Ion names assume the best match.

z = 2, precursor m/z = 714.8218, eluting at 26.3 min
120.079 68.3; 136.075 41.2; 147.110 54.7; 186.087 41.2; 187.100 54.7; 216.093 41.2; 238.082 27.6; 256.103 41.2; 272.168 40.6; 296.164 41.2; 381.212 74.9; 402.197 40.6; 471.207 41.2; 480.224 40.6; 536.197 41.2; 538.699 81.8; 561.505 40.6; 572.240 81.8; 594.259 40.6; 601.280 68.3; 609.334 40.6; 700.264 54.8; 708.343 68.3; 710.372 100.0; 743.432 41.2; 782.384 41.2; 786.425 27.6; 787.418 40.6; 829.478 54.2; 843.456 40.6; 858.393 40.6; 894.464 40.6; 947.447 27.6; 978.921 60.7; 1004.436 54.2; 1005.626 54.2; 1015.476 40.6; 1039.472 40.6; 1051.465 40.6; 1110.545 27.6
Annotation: 710.372 -> y6+, 572.240 -> b5+, 381.212 -> y3+, 147.110 -> y1+, 1004.436 -> y8+, 136.075 -> Imm-Y, 296.164 -> b3+, 594.259 -> y10-NH3++, 609.334 -> y5+
Match: [Gln->pyro-Glu]-QLAEM[Oxidation]M[Oxidation]TEVYAK (confident, 99%)
Mods: cyclisation to pyroglutamate on the N-terminus, oxidation on M5 and oxidation on M6 | Elemental formula: C61H97N13O22S2 | Monoisotopic mass: 1427.6313 Da | Matched intensity: 27% | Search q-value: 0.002 | Source protein: UDP-glucuronate decarboxylase (E5676_scaffold26G00100, A0A5D3BDV3) | Position in protein: 299-310 | Order not shown by the fragments: Q1-A3, E8-V9, Y10-A11

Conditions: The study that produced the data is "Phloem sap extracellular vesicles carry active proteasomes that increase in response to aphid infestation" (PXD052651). This sample is of Cucumis melo var. momordica origin. Sample conditions: material: phloem sap extracellular vesicles. The proteins had been digested by trypsin. Data were collected on TripleTOF 5600.